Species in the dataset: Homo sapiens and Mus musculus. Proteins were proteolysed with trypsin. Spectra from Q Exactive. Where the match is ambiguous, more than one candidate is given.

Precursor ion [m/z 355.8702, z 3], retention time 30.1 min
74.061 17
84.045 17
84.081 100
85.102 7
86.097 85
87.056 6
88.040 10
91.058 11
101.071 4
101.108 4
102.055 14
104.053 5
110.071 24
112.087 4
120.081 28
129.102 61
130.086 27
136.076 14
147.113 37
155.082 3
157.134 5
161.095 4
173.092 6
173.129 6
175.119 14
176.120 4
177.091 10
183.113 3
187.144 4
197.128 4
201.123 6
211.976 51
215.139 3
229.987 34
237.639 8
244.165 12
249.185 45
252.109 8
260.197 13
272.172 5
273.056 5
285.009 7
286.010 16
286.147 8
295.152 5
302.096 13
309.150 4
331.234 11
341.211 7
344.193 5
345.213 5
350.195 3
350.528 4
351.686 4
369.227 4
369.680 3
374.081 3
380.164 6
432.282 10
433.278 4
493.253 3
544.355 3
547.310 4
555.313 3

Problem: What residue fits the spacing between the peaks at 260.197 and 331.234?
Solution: Observed difference: 71.037. Matching residue: alanine (A). Residue mass: 71.037.

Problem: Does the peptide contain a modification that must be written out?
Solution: No.

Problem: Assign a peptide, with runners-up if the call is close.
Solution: KKDFDTALK
P(correct): 0.99

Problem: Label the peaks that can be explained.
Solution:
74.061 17 y1(2+)
84.045 17 none
84.081 100 imm K-NH3
85.102 7 none
86.097 85 imm L/I
87.056 6 none
88.040 10 imm D
91.058 11 none
101.071 4 none
101.108 4 a1
102.055 14 none
104.053 5 none
110.071 24 none
112.087 4 none
120.081 28 imm F
129.102 61 b2(2+)
130.086 27 y1-NH3
136.076 14 none
147.113 37 y1
155.082 3 none
157.134 5 none
161.095 4 none
173.092 6 none
173.129 6 none
175.119 14 none
176.120 4 none
177.091 10 none
183.113 3 none
187.144 4 none
197.128 4 none
201.123 6 none
211.976 51 none
215.139 3 none
229.987 34 none
237.639 8 none
244.165 12 none
249.185 45 none
252.109 8 none
260.197 13 y2
272.172 5 none
273.056 5 none
285.009 7 none
286.010 16 none
286.147 8 none
295.152 5 none
302.096 13 none
309.150 4 b5-NH3(2+)
331.234 11 y3
341.211 7 none
344.193 5 none
345.213 5 none
350.195 3 parent-NH3(3+)
350.528 4 parent-NH3(3+) isotope
351.686 4 none
369.227 4 none
369.680 3 none
374.081 3 none
380.164 6 none
432.282 10 y4
433.278 4 none
493.253 3 none
544.355 3 none
547.310 4 y5
555.313 3 none

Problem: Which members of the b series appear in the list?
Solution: b2.

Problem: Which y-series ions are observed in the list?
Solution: y1, y2, y3, y4 and y5.

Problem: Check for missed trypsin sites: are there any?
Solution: 2, C-terminal to K1 and K2.

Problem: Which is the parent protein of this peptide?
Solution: Stress-induced-phosphoprotein 1 (STIP1, P31948, Homo sapiens), residues 238 to 246.